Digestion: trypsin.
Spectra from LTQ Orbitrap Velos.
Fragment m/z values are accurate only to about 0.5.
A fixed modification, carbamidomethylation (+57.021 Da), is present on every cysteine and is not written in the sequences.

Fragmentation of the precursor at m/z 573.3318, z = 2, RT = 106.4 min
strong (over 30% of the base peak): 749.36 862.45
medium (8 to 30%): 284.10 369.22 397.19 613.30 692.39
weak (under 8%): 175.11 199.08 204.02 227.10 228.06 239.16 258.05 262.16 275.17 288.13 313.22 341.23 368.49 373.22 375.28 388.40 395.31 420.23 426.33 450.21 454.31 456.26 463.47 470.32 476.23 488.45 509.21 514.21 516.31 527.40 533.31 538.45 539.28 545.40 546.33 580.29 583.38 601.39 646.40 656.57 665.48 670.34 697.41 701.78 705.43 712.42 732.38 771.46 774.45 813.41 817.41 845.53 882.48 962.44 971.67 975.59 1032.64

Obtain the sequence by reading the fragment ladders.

The uncharged mass of the precursor at m/z 573.3318 (2+) is 1144.649 Da.

y series read C-terminus first; origin at water plus a proton (19.018):
y1 175.11: +156.09 = R
y2 288.13: +113.02 = L/I
y4 476.23: +188.10 = perhaps G + M, or S + T (order unknown)
y6 692.39: +216.16 = perhaps D + T, or E + S (order unknown)
y7 749.36: +56.97 = G
y8 862.45: +113.09 = L/I
y9 975.59: +113.14 = L/I
y10 1032.64: +57.05 = G
Step from the last y ion to MH+: 113.02 = L/I

The b series goes from the N-terminus, and its starting value is a proton (1.007):
b? 284.10: +283.09 = perhaps P + W (order unknown)
b? 397.19: +113.09 = L/I
b? 454.31: +57.12 = G
b? 583.38: +129.07 = E
b? 670.34: +86.96 = S
b? 771.46: +101.12 = T
Going from the last b ion to the whole peptide (MH+ minus water): 356.19 = an unread stretch

The complement of y 288.13 lies 87.07 from b 771.46: S

The peptide comes out as LGIIGESTSLR, calculated mass 1144.645 Da. The masses do not tell L from I, so that choice is not read from the ladders.

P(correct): 99%
Explained peaks:
mz,ion
175.11,y1 +R
288.13,y2 +L
476.23,y4 +TS
692.39,y6 +ES
749.36,y7 +G
862.45,y8 +I
975.59,y9 +I
1032.64,y10 +G
284.10,b3 +LGI
397.19,b4 +I
454.31,b5 +G
583.38,b6 +E
670.34,b7 +S
771.46,b8 +T
546.33,y5-NH3
732.38,y7-NH3
369.22,a4
426.33,a5